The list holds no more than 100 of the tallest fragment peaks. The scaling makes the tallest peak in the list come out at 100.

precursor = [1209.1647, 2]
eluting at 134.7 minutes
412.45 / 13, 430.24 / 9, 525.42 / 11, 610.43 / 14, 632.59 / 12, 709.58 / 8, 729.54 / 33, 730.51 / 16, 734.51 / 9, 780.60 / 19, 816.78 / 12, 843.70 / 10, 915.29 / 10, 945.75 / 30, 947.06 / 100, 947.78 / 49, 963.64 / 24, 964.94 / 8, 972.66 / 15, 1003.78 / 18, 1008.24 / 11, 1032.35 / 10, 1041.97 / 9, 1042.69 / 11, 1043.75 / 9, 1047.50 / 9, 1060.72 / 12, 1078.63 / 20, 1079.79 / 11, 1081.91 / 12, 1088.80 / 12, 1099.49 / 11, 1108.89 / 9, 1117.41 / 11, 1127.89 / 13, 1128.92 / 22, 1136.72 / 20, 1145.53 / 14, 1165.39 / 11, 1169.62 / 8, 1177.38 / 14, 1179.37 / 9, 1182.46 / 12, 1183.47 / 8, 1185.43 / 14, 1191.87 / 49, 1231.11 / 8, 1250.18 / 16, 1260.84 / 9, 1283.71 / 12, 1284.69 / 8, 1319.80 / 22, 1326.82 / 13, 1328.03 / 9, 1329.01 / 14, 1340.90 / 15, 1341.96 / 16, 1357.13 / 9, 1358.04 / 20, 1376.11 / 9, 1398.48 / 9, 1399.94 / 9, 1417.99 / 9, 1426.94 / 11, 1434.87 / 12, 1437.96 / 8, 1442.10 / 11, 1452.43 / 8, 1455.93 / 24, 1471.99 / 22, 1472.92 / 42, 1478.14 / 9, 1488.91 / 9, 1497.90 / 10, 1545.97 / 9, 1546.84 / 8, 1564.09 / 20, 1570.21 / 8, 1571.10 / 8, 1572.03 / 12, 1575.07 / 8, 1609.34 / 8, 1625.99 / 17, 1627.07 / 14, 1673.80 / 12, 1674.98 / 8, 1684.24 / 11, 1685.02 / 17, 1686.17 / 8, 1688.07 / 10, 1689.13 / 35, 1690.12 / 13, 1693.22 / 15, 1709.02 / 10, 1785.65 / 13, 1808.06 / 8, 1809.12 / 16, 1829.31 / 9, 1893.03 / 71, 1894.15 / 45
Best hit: RVSGITDLSIN[Deamidated]SIDVLTGLDTVK
Assignment confidence: about even, 55%
Assigned peaks:
- 632.59: y(6)+
- 945.75: y(9)+
- 1060.72: y(10)+
- 1260.84: y(12)+
- 1488.91: y(14)+
- 1689.13: y(16)+
- 1081.91: y(21)++
- 729.54: b(7)+
- 1042.69: b(10)+
- 1472.92: b(14)+
- 1572.03: b(15)+
- 1685.02: b(16)+
- 1340.90: b(13)-NH3+
- 1455.93: b(14)-NH3+
- 730.51: b(7)+ M+1
- 1341.96: b(13)-NH3+ M+1
- 1686.17: b(16)+ M+1
- 1690.12: y(16)+ M+1

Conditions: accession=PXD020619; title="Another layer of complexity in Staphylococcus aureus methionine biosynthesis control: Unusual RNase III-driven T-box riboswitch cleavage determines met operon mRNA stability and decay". The biological source of the sample is Staphylococcus aureus subsp. aureus str. Newman. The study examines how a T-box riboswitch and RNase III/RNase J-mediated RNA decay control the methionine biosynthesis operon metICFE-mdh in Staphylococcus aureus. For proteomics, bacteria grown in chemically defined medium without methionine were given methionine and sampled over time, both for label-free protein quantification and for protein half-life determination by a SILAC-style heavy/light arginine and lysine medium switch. Experimental condition: strain: Newman; material: cells; medium: chemically defined medium without methionine; treatment: methionine addition after methionine deprivation; dose: 10 mM methionine; time: 60 min after methionine addition; method: Orbitrap Elite, label-free. The protease used was trypsin. Dissociation method: CID. Fragments were measured at unit resolution, so match them within 0.5 m/z.